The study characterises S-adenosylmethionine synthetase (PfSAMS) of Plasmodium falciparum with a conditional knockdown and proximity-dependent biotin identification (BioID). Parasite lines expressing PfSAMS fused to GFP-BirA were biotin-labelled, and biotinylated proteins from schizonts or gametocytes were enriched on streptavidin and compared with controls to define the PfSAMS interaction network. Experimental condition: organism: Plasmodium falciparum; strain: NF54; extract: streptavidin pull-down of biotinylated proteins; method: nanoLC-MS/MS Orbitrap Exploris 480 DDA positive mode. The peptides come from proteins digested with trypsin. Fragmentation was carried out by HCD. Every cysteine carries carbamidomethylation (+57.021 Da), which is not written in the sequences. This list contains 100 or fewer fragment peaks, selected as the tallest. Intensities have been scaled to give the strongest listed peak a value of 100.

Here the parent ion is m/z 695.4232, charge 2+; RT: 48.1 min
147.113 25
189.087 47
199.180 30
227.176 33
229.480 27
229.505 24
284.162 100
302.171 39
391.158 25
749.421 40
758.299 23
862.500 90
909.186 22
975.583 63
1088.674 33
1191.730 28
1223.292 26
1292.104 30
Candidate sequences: {"TSLLLLFNEIVK": "99%"}
Modifications: none; Formula: C66H112N14O18; Calculated mass: 1388.8279 Da; Precursor mass error: +2.8 ppm; Cleavages seen: 6 of 11; Order not shown by the fragments: T1-S2, F7-V11
Fragment annotation: {"147.11": "y1", "749.42": "y6", "862.50": "y7", "975.58": "y8", "1088.67": "y9", "189.09": "b2", "302.17": "b3", "284.16": "b3-H2O", "199.18": "int(LL-CO)", "227.18": "int(LL)", "391.16": "int(FNE)"}